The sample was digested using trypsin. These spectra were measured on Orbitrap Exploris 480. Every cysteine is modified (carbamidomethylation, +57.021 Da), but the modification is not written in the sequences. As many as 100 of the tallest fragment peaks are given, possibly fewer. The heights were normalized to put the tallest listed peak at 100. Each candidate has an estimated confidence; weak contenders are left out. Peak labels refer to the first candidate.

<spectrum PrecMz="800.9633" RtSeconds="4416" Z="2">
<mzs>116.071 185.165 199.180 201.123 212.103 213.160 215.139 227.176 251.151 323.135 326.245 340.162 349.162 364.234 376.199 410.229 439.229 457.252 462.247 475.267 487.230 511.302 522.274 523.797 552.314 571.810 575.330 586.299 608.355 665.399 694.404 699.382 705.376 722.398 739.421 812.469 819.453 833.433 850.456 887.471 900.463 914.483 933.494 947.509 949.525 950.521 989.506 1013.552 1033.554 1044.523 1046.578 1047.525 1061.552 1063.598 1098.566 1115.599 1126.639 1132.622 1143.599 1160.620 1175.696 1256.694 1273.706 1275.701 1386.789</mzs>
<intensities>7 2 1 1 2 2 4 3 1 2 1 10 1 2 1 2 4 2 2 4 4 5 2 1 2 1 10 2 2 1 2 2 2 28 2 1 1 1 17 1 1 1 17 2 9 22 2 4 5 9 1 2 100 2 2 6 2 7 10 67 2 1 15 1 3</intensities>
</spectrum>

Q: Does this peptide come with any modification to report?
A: No, there is none to report.

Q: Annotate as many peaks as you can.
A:
116.071  y(1)
185.165  internal VI-CO
199.180  internal LI-CO
212.103  b(2)
213.160  internal VI
215.139  y(2)
227.176  internal LI
251.151  internal HL
326.245  internal VIL
340.162  internal PNQ
349.162  b(3)
364.234  internal HLI
410.229  b(7)(2+)
439.229  internal PNQV
462.247  b(4)
487.230  internal FPNQ
511.302  internal HLIF
522.274  b(9)-H2O(2+)
552.314  internal PNQVI
571.810  b(10)-H2O(2+)
575.330  b(5)
608.355  internal PHLIF
665.399  internal PNQVIL
694.404  a(6)
705.376  b(6)-NH3
722.398  b(6)
819.453  b(7)
933.494  b(8)
1033.554  a(9)
1044.523  b(9)-NH3
1061.552  b(9)
1132.622  a(10)
1143.599  b(10)-NH3
1160.620  b(10)
1273.706  b(11)
1386.789  b(12)

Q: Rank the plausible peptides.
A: NPHLIFPNQVILVP (secure, 99%)

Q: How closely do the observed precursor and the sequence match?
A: Expected m/z 800.9641; deviation -1.0 ppm.

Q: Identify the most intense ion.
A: Peak at m/z 1061.552, assigned b(9): the first 9 residues (NPHLIFPNQ), charge 1+.